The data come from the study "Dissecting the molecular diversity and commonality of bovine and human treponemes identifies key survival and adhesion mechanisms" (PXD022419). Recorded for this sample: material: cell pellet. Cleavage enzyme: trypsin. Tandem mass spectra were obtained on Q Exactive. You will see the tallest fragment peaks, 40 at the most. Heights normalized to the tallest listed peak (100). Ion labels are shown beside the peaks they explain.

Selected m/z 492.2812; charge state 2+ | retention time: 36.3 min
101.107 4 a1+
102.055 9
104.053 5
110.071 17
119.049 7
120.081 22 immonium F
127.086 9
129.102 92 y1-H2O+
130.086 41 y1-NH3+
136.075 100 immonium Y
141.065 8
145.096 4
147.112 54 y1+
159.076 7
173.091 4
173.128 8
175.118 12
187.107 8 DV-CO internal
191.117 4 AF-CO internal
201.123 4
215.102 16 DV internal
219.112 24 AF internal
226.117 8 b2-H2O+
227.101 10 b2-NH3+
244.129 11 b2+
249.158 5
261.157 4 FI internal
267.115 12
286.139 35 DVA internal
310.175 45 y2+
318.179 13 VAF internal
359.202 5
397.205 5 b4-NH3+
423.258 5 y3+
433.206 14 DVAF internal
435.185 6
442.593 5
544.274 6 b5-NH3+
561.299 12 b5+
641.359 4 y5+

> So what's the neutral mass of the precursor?
Applying (m/z − 1.00728) × 2 yields 982.548 Da.

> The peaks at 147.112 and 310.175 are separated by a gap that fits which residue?
The gap comes to 163.063. The residue that fits is tyrosine (Y), residue mass 163.063.

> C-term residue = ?
Lysine, i.e. K.

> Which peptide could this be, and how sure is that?
KDVAFIYK
Match confidence: 0.99